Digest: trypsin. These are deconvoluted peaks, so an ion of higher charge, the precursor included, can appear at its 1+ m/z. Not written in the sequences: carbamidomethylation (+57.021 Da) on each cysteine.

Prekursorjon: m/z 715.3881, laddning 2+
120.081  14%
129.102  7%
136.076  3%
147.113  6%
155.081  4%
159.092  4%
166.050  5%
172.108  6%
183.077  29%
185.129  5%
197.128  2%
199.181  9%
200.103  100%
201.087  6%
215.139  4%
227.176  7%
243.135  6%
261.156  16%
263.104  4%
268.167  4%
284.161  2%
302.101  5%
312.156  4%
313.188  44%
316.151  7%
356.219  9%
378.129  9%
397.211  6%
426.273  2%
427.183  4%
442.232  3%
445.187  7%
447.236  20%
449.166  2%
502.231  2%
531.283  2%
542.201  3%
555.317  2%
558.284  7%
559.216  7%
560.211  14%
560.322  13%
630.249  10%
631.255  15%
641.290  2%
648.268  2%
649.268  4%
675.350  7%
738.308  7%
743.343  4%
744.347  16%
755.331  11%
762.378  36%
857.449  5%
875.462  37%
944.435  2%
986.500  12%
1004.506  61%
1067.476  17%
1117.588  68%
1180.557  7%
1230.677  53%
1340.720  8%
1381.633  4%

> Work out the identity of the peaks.
b2 200.103, y9 1117.588, y8 1004.506, y10 1230.677, b3 313.188, y7 875.462, y6 762.378, b2-NH3 183.077, y3 447.236, y2 261.156, y4 560.322, y8-H2O 986.500, int(LL-CO) 199.181, int(LLE) 356.219, y11-H2O 1340.720, int(ISD) 316.151, int(LL) 227.176, y5 675.350, y1-H2O 129.102, int(LE) 243.135, y1 147.113, a2 172.108, y7-H2O 857.449, immonium W 159.092, int(LE-CO) 215.139, b4 426.273, b5 555.317, int(SDLW) 502.231

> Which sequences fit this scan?
AQLLEISDLWNK (prob. 0.99)

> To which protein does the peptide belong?
Uncharacterized protein LOC113491835 (LOC113491835, A0A7E5V940, Trichoplusia ni), residues 681 to 692.

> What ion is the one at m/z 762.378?
The peak at m/z 762.378 is the ion y6, which here means the last 6 residues (SDLWNK), charge 1+.

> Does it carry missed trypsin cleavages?
Count: 0.

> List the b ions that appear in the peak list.
b2, b3, b4 and b5.